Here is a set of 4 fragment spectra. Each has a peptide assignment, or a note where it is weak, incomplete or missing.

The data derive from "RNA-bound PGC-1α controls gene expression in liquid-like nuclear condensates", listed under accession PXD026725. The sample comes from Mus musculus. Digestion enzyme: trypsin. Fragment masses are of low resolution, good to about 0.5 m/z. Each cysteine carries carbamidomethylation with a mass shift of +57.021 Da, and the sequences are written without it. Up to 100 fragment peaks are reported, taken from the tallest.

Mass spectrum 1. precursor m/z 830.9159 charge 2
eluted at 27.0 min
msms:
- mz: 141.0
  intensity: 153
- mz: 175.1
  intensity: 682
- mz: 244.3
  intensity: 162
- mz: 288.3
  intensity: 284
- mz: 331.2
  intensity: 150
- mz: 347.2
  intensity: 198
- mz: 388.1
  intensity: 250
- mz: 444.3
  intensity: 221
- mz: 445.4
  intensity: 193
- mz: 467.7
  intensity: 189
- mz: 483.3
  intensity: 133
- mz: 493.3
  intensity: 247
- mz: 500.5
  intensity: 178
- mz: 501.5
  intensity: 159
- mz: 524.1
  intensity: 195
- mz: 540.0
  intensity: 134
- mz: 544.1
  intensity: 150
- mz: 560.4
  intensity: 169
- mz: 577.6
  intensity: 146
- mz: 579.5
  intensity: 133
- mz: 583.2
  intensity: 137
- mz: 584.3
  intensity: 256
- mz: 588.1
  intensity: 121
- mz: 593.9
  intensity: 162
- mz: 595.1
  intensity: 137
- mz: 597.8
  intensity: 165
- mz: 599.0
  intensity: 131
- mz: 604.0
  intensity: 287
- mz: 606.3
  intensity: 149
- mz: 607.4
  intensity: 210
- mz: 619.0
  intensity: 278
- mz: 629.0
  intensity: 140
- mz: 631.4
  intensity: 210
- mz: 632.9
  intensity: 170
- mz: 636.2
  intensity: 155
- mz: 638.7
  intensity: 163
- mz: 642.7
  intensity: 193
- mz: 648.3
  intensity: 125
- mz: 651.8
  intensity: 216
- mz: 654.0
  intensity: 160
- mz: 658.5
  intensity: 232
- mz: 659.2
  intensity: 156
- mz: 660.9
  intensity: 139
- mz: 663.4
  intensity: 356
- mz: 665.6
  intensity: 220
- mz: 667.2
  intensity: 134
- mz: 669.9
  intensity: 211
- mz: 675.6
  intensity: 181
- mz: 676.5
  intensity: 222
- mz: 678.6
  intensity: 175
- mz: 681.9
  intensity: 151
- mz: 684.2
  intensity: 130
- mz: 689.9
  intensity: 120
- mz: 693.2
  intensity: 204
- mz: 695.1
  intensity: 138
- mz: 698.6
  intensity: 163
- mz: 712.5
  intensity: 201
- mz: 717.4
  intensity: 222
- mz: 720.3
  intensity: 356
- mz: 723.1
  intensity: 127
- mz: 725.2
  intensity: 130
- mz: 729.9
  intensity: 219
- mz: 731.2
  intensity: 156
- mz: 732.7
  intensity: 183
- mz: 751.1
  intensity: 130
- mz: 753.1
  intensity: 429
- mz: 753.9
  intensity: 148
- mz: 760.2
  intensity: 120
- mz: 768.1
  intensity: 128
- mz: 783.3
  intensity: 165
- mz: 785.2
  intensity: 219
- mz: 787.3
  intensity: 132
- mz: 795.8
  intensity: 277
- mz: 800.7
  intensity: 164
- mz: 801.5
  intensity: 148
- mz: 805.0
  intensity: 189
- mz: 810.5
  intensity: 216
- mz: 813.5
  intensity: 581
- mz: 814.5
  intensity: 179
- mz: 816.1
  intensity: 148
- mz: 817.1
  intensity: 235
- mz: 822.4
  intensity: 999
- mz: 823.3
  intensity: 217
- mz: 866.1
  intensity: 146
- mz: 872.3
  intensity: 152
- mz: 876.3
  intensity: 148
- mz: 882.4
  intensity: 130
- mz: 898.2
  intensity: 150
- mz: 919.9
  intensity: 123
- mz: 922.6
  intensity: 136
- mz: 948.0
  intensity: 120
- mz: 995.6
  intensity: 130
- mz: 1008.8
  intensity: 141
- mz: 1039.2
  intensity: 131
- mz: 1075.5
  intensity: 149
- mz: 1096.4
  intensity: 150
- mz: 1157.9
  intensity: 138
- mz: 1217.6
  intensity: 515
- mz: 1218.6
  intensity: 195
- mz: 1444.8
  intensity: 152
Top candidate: SEESSSRLPEDIRR
P(correct): 0.95
Not ruled out: none close
Mods: none
Mass error: -0.2 ppm
Bonds covered: 7 of 13
Matched peaks: 175.1 [y(1)]; 331.2 [y(2)]; 444.3 [y(3)]; 607.4 [b(6)]; 658.5 [y(11)++]; 723.1 [y(12)++]; 785.2 [y(6)]; 876.3 [b(8)]; 1217.6 [b(11)]; 1218.6 [b(11) M+1]; 1444.8 [y(12)]

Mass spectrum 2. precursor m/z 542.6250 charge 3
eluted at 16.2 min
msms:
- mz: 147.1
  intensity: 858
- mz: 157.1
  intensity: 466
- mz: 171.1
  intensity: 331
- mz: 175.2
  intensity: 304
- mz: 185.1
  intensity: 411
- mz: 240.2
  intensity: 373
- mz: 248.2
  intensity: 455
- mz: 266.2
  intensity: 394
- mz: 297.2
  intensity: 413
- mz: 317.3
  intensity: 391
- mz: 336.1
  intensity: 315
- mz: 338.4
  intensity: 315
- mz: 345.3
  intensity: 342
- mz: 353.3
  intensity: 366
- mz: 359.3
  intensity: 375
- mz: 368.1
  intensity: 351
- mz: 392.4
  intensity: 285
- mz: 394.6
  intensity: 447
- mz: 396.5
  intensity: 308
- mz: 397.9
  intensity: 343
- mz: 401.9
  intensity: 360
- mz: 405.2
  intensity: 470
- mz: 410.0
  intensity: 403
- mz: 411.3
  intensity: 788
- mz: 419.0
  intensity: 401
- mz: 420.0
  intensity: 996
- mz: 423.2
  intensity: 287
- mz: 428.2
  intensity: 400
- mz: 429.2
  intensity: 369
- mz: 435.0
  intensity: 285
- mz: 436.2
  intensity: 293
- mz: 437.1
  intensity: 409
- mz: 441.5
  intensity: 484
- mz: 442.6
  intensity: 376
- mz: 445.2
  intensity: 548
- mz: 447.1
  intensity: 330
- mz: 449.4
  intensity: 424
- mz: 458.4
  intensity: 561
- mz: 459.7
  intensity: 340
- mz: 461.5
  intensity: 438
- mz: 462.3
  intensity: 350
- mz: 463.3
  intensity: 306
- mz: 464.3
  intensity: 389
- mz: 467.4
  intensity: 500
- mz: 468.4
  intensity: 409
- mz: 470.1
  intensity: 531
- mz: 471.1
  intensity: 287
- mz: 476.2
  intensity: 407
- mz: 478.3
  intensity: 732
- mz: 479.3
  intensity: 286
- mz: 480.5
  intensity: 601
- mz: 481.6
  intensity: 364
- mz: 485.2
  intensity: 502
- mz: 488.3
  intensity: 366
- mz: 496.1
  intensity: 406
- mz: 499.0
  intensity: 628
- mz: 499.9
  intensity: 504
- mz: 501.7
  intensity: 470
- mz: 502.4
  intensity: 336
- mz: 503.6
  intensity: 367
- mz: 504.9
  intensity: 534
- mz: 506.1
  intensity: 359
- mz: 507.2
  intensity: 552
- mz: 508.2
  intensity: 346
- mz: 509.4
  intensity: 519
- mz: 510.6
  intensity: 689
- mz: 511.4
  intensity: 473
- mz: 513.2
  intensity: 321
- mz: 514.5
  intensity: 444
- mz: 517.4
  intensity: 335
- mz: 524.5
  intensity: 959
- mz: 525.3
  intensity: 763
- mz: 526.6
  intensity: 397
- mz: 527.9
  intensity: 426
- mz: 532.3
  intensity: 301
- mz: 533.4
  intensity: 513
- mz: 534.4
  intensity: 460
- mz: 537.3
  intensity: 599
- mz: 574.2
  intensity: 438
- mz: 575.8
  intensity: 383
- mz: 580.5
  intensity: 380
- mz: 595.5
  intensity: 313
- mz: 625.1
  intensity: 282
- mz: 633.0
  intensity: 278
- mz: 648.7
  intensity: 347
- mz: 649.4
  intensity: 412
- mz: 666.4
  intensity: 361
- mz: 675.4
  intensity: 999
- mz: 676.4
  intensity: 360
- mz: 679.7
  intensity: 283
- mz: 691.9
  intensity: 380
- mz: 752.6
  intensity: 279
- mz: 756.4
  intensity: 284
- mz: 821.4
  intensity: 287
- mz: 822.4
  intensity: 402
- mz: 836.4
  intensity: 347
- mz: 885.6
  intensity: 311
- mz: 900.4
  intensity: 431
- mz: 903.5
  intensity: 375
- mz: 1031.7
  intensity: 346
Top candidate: NSQHKQDLTEKAVK
P(correct): 0.99
Not ruled out: none close
Mods: none
Mass error: -0.1 ppm
Bonds covered: 10 of 13
Matched peaks: 147.1 [y(1)]; 317.3 [y(3)]; 420.0 [b(7)++]; 445.2 [y(4)]; 476.2 [b(8)++]; 574.2 [y(5)]; 580.5 [y(10)++]; 675.4 [y(6)]; 676.4 [y(6) M+1]; 756.4 [y(13)++]; 821.4 [b(7)-NH3]; 903.5 [y(8)]; 1031.7 [y(9)]

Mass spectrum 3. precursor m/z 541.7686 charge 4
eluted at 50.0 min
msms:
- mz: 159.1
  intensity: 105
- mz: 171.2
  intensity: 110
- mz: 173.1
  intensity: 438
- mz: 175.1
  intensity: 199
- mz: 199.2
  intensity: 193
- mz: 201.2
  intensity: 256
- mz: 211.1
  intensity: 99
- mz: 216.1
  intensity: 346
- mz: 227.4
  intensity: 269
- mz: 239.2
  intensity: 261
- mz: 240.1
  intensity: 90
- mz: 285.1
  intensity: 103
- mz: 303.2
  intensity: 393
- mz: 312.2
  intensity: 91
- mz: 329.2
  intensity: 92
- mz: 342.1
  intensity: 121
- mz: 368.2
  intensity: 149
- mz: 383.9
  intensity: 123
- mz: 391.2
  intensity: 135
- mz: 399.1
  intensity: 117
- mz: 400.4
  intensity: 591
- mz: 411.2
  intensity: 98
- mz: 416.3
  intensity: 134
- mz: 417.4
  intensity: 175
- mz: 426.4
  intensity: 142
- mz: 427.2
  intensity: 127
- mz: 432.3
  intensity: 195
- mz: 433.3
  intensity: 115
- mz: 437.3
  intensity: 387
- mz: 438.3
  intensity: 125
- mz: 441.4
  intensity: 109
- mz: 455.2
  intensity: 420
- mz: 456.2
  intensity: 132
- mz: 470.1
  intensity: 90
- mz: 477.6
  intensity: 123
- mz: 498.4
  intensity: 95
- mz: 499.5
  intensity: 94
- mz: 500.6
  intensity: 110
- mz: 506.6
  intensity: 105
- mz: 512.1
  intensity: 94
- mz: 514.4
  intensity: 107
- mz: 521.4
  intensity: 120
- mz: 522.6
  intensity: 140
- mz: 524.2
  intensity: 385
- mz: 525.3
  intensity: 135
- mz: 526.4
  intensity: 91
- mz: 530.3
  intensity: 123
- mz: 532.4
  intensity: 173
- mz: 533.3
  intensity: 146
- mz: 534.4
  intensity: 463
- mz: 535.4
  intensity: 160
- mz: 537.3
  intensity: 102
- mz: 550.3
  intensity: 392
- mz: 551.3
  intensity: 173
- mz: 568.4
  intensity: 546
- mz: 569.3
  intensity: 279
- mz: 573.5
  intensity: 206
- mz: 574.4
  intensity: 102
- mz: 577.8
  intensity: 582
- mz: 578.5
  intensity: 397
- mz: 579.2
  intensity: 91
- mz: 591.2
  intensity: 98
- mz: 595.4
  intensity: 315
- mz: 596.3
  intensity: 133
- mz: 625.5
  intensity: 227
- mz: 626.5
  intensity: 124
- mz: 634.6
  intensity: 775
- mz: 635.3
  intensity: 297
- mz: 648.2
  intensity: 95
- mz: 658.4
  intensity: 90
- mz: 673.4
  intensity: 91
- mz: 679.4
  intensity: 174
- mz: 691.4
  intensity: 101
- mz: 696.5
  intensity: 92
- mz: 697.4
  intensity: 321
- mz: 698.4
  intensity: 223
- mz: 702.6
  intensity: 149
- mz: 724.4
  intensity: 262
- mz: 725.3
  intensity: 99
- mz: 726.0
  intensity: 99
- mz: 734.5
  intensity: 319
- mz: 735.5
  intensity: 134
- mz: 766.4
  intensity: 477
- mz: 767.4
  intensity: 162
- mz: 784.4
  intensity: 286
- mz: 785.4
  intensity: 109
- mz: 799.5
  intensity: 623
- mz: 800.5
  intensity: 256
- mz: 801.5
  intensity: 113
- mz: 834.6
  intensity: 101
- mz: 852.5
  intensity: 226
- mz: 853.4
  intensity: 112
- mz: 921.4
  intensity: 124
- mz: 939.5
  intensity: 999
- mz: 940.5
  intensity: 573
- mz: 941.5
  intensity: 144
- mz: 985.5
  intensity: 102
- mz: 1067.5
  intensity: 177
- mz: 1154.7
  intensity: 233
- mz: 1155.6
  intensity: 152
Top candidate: HTESLESLLSKSQEYEQR
P(correct): 0.99
Not ruled out: none close
Mods: none
Mass error: +0.4 ppm
Bonds covered: 16 of 17
Matched peaks: 175.1 [y(1)]; 239.2 [b(2)]; 303.2 [y(2)]; 368.2 [b(3)]; 432.3 [y(3)]; 437.3 [b(4)-H2O]; 438.3 [b(4)-H2O M+1]; 455.2 [b(4)]; 456.2 [b(4) M+1]; 524.2 [b(14)+++]; 534.4 [y(8)++]; 568.4 [b(5)]; 577.8 [y(9)++]; 595.4 [y(4)]; 596.3 [y(4) M+1]; 634.6 [y(10)++]; 679.4 [b(6)-H2O]; 697.4 [b(6)]; 724.4 [y(5)]; 725.3 [y(5) M+1]; 734.5 [y(12)++]; 766.4 [b(7)-H2O]; 767.4 [b(7)-H2O M+1]; 784.4 [b(7)]; 785.4 [b(7) M+1]; 852.5 [y(6)]; 853.4 [y(6) M+1]; 921.4 [y(7)-H2O]; 939.5 [y(7)]; 940.5 [y(7) M+1]; 1067.5 [y(8)]; 1154.7 [y(9)]; 1155.6 [y(9) M+1]

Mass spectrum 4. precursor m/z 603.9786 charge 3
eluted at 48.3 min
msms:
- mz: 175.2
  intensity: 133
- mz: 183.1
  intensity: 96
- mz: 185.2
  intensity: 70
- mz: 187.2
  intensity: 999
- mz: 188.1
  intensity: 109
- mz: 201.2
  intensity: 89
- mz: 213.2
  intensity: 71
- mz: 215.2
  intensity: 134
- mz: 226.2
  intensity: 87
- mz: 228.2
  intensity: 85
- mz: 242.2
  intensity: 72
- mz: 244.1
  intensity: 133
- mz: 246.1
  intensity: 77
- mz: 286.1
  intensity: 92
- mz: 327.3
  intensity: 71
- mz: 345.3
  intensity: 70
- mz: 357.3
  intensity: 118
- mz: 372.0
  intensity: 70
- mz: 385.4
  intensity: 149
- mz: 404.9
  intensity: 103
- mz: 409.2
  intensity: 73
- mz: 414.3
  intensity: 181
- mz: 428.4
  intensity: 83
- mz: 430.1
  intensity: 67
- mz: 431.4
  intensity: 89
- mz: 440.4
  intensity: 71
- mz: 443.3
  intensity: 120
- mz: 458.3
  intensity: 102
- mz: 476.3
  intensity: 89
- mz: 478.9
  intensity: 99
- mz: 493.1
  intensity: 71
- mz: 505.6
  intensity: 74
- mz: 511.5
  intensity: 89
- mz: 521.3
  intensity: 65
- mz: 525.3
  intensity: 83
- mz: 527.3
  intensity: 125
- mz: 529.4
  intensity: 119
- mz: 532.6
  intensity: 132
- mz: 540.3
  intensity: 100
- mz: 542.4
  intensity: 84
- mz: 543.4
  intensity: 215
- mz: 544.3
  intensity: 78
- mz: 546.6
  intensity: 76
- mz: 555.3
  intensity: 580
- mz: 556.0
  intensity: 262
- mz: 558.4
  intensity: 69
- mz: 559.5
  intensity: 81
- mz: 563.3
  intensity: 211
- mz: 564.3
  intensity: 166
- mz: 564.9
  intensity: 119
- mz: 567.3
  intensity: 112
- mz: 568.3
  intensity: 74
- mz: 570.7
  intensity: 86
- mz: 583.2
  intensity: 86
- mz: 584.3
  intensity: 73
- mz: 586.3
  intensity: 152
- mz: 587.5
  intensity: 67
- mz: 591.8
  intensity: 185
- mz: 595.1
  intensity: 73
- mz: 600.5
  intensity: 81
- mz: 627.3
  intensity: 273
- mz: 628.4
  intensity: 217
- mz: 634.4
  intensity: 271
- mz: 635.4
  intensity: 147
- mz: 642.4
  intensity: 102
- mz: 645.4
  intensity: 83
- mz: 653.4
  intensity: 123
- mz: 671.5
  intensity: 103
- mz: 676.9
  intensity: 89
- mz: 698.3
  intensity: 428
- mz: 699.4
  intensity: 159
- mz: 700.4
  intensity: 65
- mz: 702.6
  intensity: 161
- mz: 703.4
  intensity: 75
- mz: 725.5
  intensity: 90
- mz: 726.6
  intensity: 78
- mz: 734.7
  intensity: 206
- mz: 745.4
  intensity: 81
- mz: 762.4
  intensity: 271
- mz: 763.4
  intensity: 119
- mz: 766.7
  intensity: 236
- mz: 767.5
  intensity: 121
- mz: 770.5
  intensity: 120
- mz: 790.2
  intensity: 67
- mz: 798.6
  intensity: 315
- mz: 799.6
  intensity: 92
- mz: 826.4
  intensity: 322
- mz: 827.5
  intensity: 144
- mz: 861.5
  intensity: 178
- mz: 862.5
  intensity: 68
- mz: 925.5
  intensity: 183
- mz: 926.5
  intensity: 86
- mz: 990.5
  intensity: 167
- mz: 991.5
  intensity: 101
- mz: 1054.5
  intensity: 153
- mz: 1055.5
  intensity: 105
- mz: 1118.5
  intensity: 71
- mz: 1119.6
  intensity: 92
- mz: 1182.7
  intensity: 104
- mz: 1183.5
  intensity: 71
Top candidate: TLKDAVKEVQASMM(ox)SR
P(correct): 0.80
Not ruled out: TLKDAVKEVQASM(ox)MSR (0.20)
The peaks do not settle the modification site.
Matched peaks for the leading candidate: 175.2 [y(1)]; 187.2 [a(2)]; 215.2 [b(2)]; 244.1 [y(2)-H2O]; 409.2 [y(3)]; 443.3 [b(8)++]; 458.3 [b(4)]; 493.1 [b(9)++]; 540.3 [y(4)]; 591.8 [y(10)++]; 627.3 [y(5)]; 676.9 [y(12)++]; 698.3 [y(6)]; 699.4 [y(6) M+1]; 734.7 [y(13)++]; 798.6 [y(14)++]; 826.4 [y(7)]; 827.5 [y(7) M+1]; 925.5 [y(8)]; 926.5 [y(8) M+1]; 1054.5 [y(9)]; 1055.5 [y(9) M+1]; 1182.7 [y(10)]; 1183.5 [y(10) M+1]